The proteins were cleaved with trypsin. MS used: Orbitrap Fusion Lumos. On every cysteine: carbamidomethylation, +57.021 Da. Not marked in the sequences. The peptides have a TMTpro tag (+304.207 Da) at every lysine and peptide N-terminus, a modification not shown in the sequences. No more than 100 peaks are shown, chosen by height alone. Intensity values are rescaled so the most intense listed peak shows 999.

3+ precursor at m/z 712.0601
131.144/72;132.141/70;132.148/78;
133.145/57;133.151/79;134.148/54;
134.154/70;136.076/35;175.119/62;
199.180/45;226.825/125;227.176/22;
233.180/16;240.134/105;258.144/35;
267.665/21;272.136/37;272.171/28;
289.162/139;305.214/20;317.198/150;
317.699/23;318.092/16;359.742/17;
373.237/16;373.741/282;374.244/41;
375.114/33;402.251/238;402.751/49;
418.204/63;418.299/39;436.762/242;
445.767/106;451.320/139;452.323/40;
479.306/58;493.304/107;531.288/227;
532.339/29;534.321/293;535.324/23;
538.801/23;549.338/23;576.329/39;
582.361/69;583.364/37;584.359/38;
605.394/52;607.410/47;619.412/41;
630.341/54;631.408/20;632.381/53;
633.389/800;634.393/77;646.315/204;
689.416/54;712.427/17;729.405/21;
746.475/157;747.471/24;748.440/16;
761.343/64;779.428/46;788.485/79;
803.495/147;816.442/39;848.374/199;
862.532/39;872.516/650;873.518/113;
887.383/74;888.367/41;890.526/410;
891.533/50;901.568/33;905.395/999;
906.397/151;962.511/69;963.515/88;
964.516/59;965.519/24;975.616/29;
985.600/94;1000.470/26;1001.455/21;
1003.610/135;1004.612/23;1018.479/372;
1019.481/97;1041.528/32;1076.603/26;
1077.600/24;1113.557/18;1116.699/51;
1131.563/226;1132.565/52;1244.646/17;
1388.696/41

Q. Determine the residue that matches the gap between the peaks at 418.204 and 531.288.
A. The peaks are 113.084 apart, matching leucine or isoleucine (L/I) with residue mass 113.084.

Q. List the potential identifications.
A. TQVIGSILLGSDDIENR
Certainty: 99%
Next best: none close

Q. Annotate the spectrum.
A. 131.144 reporter ion, 132.141 reporter ion, 132.148 reporter ion, 133.145 reporter ion, 133.151 reporter ion, 134.148 reporter ion, 134.154 reporter ion, 175.119 y1, 199.180 internal-IL-CO, 227.176 internal-IL, 240.134 internal-IGS-H2O, 258.144 internal-IGS, 272.136 y2-NH3, 289.162 y2, 305.214 whole tag, 318.092 internal-SDD, 375.114 internal-GSDD, 418.204 y3, 531.288 y4, 534.321 b2, 535.324 b2 isotope, 605.394 a3, 633.389 b3, 634.393 b3 isotope, 646.315 y5, 746.475 b4, 761.343 y6, 803.495 b5, 848.374 y7, 862.532 a6, 872.516 b6-H2O, 873.518 b6-H2O isotope, 887.383 y8-H2O, 888.367 y8-NH3, 890.526 b6, 891.533 b6 isotope, 905.395 y8, 906.397 y8 isotope, 975.616 a7, 985.600 b7-H2O, 1000.470 y9-H2O, 1001.455 y9-NH3, 1003.610 b7, 1004.612 b7 isotope, 1018.479 y9, 1019.481 y9 isotope, 1113.557 y10-H2O, 1116.699 b8, 1131.563 y10, 1132.565 y10 isotope, 1244.646 y11, 1388.696 y13

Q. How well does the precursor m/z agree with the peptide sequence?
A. Taking 712.0607 as the calculated m/z, the error equals -0.8 ppm.

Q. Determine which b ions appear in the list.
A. b2, b3, b4, b5, b6, b7 and b8.